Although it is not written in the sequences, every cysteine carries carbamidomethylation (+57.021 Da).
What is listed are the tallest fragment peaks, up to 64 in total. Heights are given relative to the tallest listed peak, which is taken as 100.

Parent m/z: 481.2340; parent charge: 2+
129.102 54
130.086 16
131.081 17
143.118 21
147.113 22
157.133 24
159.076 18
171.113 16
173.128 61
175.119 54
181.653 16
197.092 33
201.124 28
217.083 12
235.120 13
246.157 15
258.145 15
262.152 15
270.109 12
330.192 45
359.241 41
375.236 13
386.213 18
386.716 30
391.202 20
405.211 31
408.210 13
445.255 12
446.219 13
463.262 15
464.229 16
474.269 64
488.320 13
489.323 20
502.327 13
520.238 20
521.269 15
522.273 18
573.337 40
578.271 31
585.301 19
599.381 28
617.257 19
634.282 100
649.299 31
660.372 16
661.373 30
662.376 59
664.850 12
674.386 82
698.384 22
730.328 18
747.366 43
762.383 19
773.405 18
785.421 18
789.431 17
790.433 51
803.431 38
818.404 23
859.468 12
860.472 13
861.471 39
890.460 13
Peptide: [Acetyl]-TALNDTER (99%)
Mods: acetylation on the N-terminus
Monoisotopic mass: 960.4512 Da
Precursor error: +2.3 ppm
Explained intensity: 19%
Bonds covered: 6 of 7
Protein match: Uncharacterized MFS-type transporter EfpA (efpA, P9WJY5)
Taxon: Mycobacterium tuberculosis
Order not shown by the fragments: T6-E7
Ion assignments:
129.102 54 ?
130.086 16 ?
131.081 17 ?
143.118 21 ?
147.113 22 ?
157.133 24 ?
159.076 18 ?
171.113 16 ?
173.128 61 ?
175.119 54 y1
181.653 16 ?
197.092 33 b2-H2O
201.124 28 ?
217.083 12 ?
235.120 13 ?
246.157 15 ?
258.145 15 ?
262.152 15 ?
270.109 12 ?
330.192 45 ?
359.241 41 ?
375.236 13 ?
386.213 18 ?
386.716 30 ?
391.202 20 ?
405.211 31 y3
408.210 13 ?
445.255 12 ?
446.219 13 ?
463.262 15 ?
464.229 16 ?
474.269 64 ?
488.320 13 ?
489.323 20 ?
502.327 13 ?
520.238 20 y4
521.269 15 ?
522.273 18 ?
573.337 40 ?
578.271 31 ?
585.301 19 ?
599.381 28 ?
617.257 19 y5-NH3
634.282 100 y5
649.299 31 ?
660.372 16 ?
661.373 30 ?
662.376 59 ?
664.850 12 ?
674.386 82 ?
698.384 22 ?
730.328 18 ?
747.366 43 y6
762.383 19 ?
773.405 18 ?
785.421 18 ?
789.431 17 ?
790.433 51 ?
803.431 38 ?
818.404 23 y7
859.468 12 ?
860.472 13 ?
861.471 39 ?
890.460 13 ?
Probably co-isolated: ASETVDIAR/2 at m/z 481.25, with b2 159.08, y2 246.16, y3 359.24, y4 474.27, y5 573.34, y6 674.39, y7 803.43, y8 890.46

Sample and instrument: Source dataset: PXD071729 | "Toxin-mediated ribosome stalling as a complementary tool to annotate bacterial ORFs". Material from Mycobacterium tuberculosis H37Rv was analysed. The digesting enzyme was trypsin. Data acquired on Orbitrap Eclipse.